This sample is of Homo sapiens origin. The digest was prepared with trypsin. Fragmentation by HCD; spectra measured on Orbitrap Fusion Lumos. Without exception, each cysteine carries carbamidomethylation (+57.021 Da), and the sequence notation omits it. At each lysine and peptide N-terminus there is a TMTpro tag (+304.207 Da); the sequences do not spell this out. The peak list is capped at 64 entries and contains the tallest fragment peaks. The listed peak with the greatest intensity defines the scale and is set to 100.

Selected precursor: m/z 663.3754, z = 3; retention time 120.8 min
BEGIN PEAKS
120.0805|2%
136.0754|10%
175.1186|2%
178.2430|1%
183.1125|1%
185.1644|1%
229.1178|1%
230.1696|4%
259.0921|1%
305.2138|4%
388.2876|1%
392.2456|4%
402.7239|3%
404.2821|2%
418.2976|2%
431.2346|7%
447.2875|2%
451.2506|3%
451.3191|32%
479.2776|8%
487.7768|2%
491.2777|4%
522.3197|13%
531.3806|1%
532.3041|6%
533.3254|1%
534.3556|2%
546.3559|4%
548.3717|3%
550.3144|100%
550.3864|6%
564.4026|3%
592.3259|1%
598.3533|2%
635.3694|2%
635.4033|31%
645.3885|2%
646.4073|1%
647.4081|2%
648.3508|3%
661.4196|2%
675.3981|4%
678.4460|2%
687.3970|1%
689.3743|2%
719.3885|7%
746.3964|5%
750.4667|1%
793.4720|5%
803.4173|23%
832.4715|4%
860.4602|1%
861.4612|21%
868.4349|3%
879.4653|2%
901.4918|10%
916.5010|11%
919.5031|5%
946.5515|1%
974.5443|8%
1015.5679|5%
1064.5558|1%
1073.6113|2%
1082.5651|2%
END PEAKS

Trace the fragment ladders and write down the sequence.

With a charge of 3+, the precursor at m/z 663.3754 amounts to 1987.104 Da as a neutral molecule.

y ladder from the C-terminus, baseline water + proton = 19.018:
y1 451.3191: +432.3013 = K(+304.21)
y2 550.3864: +99.0673 = V
y3 678.4460: +128.0596 = Q
y4 793.4720: +115.0260 = D
How far from the last y ion to MH+? 1194.64 = an unassigned stretch

b series, read from the N-terminus, beginning at a proton (1.007):
b1 404.2821: +403.2748 = V with the terminal +304.21
b2 533.3254: +129.0433 = E
b3 648.3508: +115.0254 = D
b4 719.3885: +71.0377 = A
b5 832.4715: +113.0830 = L/I
b6 919.5031: +87.0316 = S
b7 1082.5651: +163.0620 = Y

Joining the ladders at b 1082.5651 and y 793.4720: 113.08 = L/I

Matched to VEDALSYLDQVK, 1987.112 Da calc. The mass differences alone cannot distinguish L from I.

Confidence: 0.99
Interpreted peaks:
| m/z | ion |
|---|---|
| 136.0754 | Imm-Y |
| 305.2138 | tag ion |
| 404.2821 | b(1) |
| 451.3191 | y(1) |
| 533.3254 | b(2) |
| 550.3864 | y(2) |
| 635.3694 | y(8)^2+ |
| 648.3508 | b(3) |
| 661.4196 | y(3)-NH3 |
| 678.4460 | y(3) |
| 719.3885 | b(4) |
| 793.4720 | y(4) |
| 832.4715 | b(5) |
| 901.4918 | b(6)-H2O |
| 919.5031 | b(6) |
| 1064.5558 | b(7)-H2O |
| 1082.5651 | b(7) |